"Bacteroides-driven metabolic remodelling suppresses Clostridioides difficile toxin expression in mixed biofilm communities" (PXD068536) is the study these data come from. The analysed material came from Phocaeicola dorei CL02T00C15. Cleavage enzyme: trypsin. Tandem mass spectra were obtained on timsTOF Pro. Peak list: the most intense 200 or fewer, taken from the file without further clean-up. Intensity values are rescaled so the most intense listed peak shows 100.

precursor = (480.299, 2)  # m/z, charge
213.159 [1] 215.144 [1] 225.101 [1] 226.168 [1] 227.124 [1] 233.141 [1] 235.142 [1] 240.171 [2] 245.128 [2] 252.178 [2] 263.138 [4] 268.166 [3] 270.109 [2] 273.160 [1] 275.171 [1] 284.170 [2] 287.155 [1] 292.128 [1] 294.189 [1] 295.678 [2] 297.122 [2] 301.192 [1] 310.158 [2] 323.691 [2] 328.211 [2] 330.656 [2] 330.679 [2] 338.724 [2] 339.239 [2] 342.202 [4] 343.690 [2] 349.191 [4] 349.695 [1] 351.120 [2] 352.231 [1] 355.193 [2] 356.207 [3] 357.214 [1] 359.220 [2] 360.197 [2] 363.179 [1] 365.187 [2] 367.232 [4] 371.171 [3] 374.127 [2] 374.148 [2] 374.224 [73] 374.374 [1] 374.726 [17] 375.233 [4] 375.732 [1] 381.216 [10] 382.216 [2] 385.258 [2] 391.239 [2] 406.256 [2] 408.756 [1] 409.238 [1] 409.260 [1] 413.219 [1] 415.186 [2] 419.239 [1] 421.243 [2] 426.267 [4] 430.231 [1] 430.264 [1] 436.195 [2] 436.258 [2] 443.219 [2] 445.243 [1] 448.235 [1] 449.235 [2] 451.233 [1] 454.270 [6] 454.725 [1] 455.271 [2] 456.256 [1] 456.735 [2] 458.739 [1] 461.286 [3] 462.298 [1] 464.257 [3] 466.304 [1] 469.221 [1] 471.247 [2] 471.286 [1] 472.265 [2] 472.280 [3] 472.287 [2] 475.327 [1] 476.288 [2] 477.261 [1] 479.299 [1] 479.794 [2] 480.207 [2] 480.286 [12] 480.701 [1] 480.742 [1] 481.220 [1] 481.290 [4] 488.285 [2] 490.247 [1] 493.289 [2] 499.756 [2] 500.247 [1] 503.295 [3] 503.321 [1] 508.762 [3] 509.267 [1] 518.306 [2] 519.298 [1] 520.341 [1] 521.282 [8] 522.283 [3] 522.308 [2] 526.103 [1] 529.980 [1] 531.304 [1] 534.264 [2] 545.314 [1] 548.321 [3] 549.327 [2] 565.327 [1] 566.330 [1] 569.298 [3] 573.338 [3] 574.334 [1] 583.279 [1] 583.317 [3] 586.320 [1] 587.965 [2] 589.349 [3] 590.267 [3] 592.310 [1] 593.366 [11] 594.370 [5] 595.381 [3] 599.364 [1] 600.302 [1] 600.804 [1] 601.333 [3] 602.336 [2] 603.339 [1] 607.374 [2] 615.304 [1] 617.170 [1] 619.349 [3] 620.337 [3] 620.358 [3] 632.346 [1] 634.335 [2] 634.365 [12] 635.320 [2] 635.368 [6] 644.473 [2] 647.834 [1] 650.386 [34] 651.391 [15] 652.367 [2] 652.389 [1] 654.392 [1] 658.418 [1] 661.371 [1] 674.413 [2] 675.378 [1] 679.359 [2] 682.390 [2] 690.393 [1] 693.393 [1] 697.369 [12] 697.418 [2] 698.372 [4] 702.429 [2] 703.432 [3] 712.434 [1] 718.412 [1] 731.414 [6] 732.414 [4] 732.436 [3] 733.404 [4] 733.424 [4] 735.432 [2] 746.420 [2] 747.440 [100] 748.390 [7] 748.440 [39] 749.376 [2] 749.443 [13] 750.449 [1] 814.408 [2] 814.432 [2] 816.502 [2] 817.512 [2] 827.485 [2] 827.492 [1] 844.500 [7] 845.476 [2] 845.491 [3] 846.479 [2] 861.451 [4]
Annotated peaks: 747.44 y7; 374.22 y7²⁺; 748.44 y7 isotope; 650.39 y6; 374.73 y7²⁺ isotope; 651.39 y6 isotope; 749.44 y7 2nd isotope; 593.37 y5; 381.22 y3; 594.37 y5 isotope; 367.23 b4; 268.17 int(PGL); 601.33 int(PGLVSF); 339.24 a4; 382.22 y3 isotope; 602.34 int(PGLVSF) isotope; 357.21 int(GLVS); 603.34 int(PGLVSF) 2nd isotope; 652.39 y6 2nd isotope; 750.45 y7 3rd isotope; 213.16 b2
Suggested sequence: LVPGLVSFK (confidence 0.95)
Mods: none
Elemental formula: C47H78N10O11
Monoisotopic mass: 958.5852 Da
Bonds covered: 4 of 8
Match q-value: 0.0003
Measured neutral mass: 958.583 Da
Residues the ladder does not order: L1-V2, L5-V6, S7-K9